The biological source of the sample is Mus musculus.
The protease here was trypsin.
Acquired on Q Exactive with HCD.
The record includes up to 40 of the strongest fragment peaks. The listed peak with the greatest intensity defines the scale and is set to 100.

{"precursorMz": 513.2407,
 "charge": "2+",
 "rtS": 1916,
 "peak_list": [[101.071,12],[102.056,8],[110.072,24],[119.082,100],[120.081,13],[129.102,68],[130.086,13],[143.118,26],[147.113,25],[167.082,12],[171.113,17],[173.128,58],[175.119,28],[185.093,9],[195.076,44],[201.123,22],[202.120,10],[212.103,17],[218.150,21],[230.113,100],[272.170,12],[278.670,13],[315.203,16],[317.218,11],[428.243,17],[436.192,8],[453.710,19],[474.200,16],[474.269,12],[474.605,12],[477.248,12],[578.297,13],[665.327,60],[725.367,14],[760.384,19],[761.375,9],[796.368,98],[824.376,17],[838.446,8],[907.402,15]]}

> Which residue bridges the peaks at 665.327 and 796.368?
The gap equals 131.041 and corresponds to methionine (M), which has a residue mass of 131.040.

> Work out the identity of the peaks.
[(101.071, "immonium Q"), (129.102, "y1-H2O"), (130.086, "y1-NH3"), (143.118, "int VA-CO"), (147.113, "y1"), (171.113, "int VA"), (201.123, "y2-NH3"), (202.120, "a2"), (212.103, "b2-H2O"), (218.150, "y2"), (230.113, "b2"), (317.218, "y3"), (453.710, "y8-H2O++"), (477.248, "y4"), (578.297, "y5"), (665.327, "y6"), (796.368, "y7"), (907.402, "y8-NH3")]

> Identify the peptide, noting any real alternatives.
TQMSTC(cam)VAK
How sure: confident, 99%
Competing matches: none

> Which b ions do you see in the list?
b2.

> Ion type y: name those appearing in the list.
y1, y2, y3, y4, y5, y6 and y7.

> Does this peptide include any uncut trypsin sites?
No, none.